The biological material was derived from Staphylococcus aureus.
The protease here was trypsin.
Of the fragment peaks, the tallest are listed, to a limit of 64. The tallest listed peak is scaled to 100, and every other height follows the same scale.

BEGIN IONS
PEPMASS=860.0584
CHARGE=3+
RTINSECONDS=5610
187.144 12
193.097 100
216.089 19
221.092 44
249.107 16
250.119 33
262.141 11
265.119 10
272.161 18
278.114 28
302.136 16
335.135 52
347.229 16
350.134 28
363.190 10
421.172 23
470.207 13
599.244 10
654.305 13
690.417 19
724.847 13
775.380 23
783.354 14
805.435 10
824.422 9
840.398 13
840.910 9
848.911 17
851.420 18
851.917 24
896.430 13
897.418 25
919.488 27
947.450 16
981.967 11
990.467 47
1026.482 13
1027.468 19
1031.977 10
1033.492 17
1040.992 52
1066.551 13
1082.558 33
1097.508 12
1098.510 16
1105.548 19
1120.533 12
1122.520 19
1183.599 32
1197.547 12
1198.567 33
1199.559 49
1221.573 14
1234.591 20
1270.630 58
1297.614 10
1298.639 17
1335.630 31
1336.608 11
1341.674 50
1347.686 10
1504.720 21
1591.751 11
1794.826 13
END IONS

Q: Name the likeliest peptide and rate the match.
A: GYNYTSVDSSYASTYNDTNKTVK (very strong, 99%)

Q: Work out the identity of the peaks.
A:
193.097 a2
1270.630 y11
335.135 b3
1040.992 y19++
1341.674 y12
990.467 y18++
221.092 b2
250.119 internal YN-CO
1082.558 y9
1183.599 y10
278.114 internal YN
919.488 y8
897.418 y16++
1504.720 y13
1122.520 y20++
690.417 y6
302.136 internal SVD
347.229 y3
981.967 y18-NH3++
1591.751 y14
265.119 internal YT
1031.977 y19-H2O++
805.435 y7
599.244 b5

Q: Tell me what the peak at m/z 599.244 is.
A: m/z 599.244, ion b5, the first 5 residues (GYNYT), charge 1+.

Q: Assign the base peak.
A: Ion: a2. m/z: 193.097. Corresponds to the first 2 residues (GY), charge 1+, minus CO.